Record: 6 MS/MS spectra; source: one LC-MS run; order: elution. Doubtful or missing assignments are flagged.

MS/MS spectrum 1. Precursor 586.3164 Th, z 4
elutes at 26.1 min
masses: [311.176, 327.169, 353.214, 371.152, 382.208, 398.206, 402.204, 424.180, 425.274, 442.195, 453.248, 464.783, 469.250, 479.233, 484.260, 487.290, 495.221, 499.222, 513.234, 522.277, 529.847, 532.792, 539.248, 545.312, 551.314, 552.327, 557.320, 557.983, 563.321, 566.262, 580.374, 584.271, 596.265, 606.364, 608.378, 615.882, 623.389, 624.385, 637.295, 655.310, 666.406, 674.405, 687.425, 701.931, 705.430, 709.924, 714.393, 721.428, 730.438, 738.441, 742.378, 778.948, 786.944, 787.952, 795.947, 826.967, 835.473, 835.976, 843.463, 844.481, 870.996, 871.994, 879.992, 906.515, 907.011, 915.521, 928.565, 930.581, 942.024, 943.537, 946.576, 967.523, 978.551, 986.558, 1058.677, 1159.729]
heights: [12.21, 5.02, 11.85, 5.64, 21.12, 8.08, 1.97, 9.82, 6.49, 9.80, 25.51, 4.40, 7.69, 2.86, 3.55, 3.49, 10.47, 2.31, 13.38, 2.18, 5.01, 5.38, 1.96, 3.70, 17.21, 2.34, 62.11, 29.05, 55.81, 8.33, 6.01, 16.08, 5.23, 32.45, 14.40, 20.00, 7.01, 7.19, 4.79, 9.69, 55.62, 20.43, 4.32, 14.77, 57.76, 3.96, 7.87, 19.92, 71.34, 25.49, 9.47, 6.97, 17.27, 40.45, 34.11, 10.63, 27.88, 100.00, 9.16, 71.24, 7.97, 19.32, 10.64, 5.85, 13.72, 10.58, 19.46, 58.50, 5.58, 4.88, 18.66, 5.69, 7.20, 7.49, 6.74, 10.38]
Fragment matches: y6 at 608.378, y7 at 705.430, y7(2+) at 353.214, y9 at 930.581, y10 at 1058.677, y10(2+) at 529.847, y11 at 1159.729, y11(2+) at 580.374, y12(2+) at 615.882, y13(2+) at 666.406, y14(2+) at 701.931, y15(2+) at 730.438, y15(3+) at 487.290, y16(2+) at 787.952, y17(2+) at 844.481, y17(3+) at 563.321, y18(2+) at 879.992, y19(2+) at 915.521, y21(2+) at 986.558, b4 at 371.152, b5 at 442.195, b6 at 513.234, b7 at 584.271, b8 at 655.310, y15-H2O(2+) at 721.428, y16-H2O(2+) at 778.948, y17-H2O(2+) at 835.473, y17-NH3(2+) at 835.976, y18-H2O(2+) at 870.996, y19-H2O(2+) at 906.515, y19-NH3(2+) at 907.011, y20-H2O(2+) at 942.024, b5-H2O at 424.180, b6-H2O at 495.221, b7-H2O at 566.262, b8-H2O at 637.295, int(PAAA) at 311.176, int(SPAA) at 327.169, int(PAAAA) at 382.208, int(PAAAAA) at 453.248
Best candidate: DSPAAAAAP(ox)DGATATKPKPPPIGPK
How sure: 70%
Close rivals: something else 30%

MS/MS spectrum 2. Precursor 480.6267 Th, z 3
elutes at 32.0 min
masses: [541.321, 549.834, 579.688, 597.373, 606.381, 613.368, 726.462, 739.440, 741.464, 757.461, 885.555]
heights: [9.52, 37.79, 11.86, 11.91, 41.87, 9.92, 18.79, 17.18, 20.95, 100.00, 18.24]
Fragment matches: y6 at 757.461, y7 at 885.555, y9(2+) at 549.834, y10(2+) at 606.381, y6-H2O at 739.440, y9-NH3(2+) at 541.321, y10-H2O(2+) at 597.373
Best candidate: DIINVKP(ox)LIDRK
How sure: 35%
Close rivals: something else 65%

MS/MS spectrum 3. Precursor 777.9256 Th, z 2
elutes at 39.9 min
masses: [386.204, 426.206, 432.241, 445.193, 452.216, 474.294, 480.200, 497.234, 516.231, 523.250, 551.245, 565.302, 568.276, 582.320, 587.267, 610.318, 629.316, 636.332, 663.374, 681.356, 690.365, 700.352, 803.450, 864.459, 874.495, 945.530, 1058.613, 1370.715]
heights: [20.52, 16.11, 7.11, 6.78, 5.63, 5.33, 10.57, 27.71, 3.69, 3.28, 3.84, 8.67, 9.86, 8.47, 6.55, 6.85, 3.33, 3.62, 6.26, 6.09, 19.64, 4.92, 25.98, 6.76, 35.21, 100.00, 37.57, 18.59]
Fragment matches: y4 at 474.294, y6 at 690.365, y7 at 803.450, y8 at 874.495, y9 at 945.530, y10 at 1058.613, y13 at 1370.715, b5 at 497.234, b6 at 610.318, b7 at 681.356, b5-NH3 at 480.200, a6 at 582.320, int(LSED) at 445.193
Best candidate: ALD(-h2o)SQIAALSEDIVK
How sure: 65%
Close rivals: ALDS(-h2o)QIAALSEDIVK 20%
The fragments leave the site open.

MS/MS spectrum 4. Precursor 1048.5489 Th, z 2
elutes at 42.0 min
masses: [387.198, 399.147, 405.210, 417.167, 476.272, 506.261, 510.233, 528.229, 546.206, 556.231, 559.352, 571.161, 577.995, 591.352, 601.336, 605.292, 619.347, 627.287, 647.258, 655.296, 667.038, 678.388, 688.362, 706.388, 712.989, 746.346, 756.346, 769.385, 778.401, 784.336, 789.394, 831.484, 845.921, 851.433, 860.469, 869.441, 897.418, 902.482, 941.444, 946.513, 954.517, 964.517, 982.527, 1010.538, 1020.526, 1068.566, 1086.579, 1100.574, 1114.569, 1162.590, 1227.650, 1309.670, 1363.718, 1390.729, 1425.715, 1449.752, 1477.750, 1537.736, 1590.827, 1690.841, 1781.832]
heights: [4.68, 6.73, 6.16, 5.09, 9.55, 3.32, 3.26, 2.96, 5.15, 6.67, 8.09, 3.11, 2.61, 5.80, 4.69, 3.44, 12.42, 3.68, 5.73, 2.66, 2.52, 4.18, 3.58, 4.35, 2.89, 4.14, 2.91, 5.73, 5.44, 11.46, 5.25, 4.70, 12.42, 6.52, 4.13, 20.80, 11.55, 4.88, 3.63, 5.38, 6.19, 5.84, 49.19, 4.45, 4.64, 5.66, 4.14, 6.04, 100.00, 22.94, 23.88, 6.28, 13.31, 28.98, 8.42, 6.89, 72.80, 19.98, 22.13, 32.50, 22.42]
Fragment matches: y5 at 559.352, y7 at 789.394, y8 at 902.482, y10 at 1114.569, y11 at 1227.650, y12 at 1390.729, y13 at 1477.750, y14 at 1590.827, b3 at 405.210, b4 at 506.261, b5 at 619.347, b6 at 706.388, b7 at 869.441, b8 at 982.527, b13 at 1537.736, b13(2+) at 769.385, b3-H2O at 387.198, b5-H2O at 601.336, b6-H2O at 688.362, b7-H2O at 851.433, b8-H2O at 964.517, a5 at 591.352, a6 at 678.388, int(PDLS(fo)DV) at 655.296
Best candidate: KFETLSYLPDLS(fo)DVELAK
How sure: 85%
Close rivals: something else 15%
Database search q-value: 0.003
Order not fixed by the main ion series: K1-E3, P9-D10, S12-D13, V14-K18

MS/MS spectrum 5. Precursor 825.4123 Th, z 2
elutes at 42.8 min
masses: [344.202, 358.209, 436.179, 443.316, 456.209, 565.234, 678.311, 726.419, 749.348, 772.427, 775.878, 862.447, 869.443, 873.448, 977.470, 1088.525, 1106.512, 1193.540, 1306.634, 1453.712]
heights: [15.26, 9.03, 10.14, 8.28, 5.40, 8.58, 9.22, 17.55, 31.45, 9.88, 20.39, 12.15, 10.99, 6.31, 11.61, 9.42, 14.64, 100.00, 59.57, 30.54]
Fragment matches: y4 at 436.179, y5 at 565.234, y6 at 678.311, y7 at 749.348, y8 at 862.447, y9 at 977.470, y10 at 1106.512, y11 at 1193.540, y12 at 1306.634, y13 at 1453.712, y14(2+) at 775.878, b3 at 344.202
Best candidate: VPFISEDIALECEGK
How sure: 99%
Protein match: Photosystem I reaction center subunit N, chloroplastic (PSAN, P49107)
Order not fixed by the main ion series: C12-K15

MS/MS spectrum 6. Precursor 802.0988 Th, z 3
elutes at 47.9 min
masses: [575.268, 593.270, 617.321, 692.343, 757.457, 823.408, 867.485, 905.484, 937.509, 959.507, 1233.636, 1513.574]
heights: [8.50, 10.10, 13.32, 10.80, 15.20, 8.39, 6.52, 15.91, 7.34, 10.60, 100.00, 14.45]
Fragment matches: y7 at 823.408, y11 at 1233.636, y11(2+) at 617.321, b5 at 593.270, b6 at 692.343, b9 at 959.507, b5-H2O at 575.268
Best candidate: W(kyn)AM(ox)LAVPGILVPEALGYGNWVK
How sure: 35%
Close rivals: something else 65%

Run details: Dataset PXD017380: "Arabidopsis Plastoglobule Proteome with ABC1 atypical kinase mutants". The biological source of the sample is Arabidopsis thaliana. Conditions of this sample: strain: Col-0; time: 2.5 weeks growth; medium: soil, 16 hour photoperiod. Peptides were produced with trypsin as the protease. Tandem mass spectra were obtained on Q Exactive.